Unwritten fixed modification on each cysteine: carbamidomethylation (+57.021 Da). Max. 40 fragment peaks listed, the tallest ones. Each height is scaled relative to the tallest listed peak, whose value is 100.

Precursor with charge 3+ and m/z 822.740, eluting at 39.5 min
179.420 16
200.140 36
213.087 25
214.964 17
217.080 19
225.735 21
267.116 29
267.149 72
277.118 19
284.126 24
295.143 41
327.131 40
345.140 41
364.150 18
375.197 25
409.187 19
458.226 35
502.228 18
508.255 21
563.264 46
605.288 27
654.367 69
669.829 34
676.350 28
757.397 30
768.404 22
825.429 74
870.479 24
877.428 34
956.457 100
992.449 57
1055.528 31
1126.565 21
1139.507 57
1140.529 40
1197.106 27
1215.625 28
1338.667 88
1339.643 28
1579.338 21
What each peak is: [(375.197, "y3 +NNK"), (563.264, "y5 +GM"), (676.350, "y6 +L"), (877.428, "y8 +SN"), (992.449, "y9 +D"), (1139.507, "y10 +F"), (217.080, "b2 +DT"), (345.140, "b3 +Q"), (458.226, "b4 +L"), (605.288, "b5 +F"), (327.131, "b3-H2O")]
Interpretation: DTQLFKPNGVNIFDSNLGMNNK (highly likely)
Modifications: none; Bond coverage: 10 of 21; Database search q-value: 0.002; Order taken from the database: D1-T2, K6-I12, S15-N16, G18-M19, N20-K22

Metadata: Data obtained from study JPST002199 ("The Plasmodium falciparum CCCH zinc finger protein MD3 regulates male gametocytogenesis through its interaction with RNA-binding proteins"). Experimental condition: organism: Plasmodium falciparum. Proteolysis was carried out with trypsin. Which fragmentation method? HCD.